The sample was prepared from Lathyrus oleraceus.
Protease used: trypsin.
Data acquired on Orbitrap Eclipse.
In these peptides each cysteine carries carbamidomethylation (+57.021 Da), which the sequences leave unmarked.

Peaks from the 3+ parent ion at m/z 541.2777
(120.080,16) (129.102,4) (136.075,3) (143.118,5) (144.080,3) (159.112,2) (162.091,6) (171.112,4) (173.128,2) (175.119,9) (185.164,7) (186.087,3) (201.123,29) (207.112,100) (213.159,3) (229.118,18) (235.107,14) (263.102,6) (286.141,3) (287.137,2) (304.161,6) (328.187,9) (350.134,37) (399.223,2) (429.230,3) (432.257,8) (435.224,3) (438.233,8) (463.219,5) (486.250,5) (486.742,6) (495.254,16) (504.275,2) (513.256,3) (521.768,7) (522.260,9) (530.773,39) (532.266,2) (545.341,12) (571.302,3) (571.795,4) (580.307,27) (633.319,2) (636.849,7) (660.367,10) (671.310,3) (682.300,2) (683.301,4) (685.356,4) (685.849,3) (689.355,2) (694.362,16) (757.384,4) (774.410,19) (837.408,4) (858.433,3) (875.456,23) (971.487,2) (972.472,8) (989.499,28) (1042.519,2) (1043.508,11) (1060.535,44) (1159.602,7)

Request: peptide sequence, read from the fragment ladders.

The precursor has m/z 541.2777 and charge 3+, which gives a neutral mass of 1620.811 Da.

The y-ion series, read from the C-terminus, with a start of 19.018 (water plus a proton):
y1 175.119: +156.101 = R
y2 304.161: +129.042 = E
y3 432.257: +128.096 = K
y4 545.341: +113.084 = L/I
y5 660.367: +115.026 = D
y6 774.410: +114.043 = N
y7 875.456: +101.046 = T
y8 989.499: +114.043 = N
y9 1060.535: +71.036 = A
y10 1159.602: +99.067 = V
What is left from the last y ion to MH+: 462.22 = residues left unassigned

The b-ion series, read from the N-terminus, with a start of 1.007 (one proton):
b2 235.107: +234.100 = a mass that would fit A + Y, or F + S, or H + P
b3 350.134: +115.027 = D
b4 463.219: +113.085 = L/I
b6 633.319: +170.100 = a mass that would fit A + V, or G + L/I

These singly charged ions give only part of the sequence: (234.100 Da)DLVANTNDLKER. Leu and Ile weigh the same, so both are written L.

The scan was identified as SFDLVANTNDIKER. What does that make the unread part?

234.100 = SF (calculated 234.100)
Its calculated mass is 1620.811 Da, and the precursor gives 1620.811.

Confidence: very high
Assigned peaks:
* 120.080 = imm F
* 143.118 = internal-VA-CO
* 171.112 = internal-VA
* 175.119 = y1
* 185.164 = internal-LV-CO
* 186.087 = internal-AN
* 201.123 = internal-DL-CO
* 207.112 = a2
* 213.159 = internal-LV
* 229.118 = internal-DL
* 235.107 = b2
* 263.102 = internal-FD
* 287.137 = y2-NH3
* 304.161 = y2
* 328.187 = internal-DLV
* 350.134 = b3
* 399.223 = internal-DLVA
* 429.230 = y7-H2O²⁺
* 432.257 = y3
* 435.224 = a4
* 438.233 = y7²⁺
* 463.219 = b4
* 486.250 = y8-H2O²⁺
* 486.742 = y8-NH3²⁺
* 495.254 = y8²⁺
* 521.768 = y9-H2O²⁺
* 522.260 = y9-NH3²⁺
* 530.773 = y9²⁺
* 545.341 = y4
* 571.302 = y10-H2O²⁺
* 571.795 = y10-NH3²⁺
* 580.307 = y10²⁺
* 633.319 = b6
* 636.849 = y11²⁺
* 660.367 = y5
* 685.356 = y12-H2O²⁺
* 685.849 = y12-NH3²⁺
* 694.362 = y12²⁺
* 757.384 = y6-NH3
* 774.410 = y6
* 858.433 = y7-NH3
* 875.456 = y7
* 971.487 = y8-H2O
* 972.472 = y8-NH3
* 989.499 = y8
* 1042.519 = y9-H2O
* 1043.508 = y9-NH3
* 1060.535 = y9
* 1159.602 = y10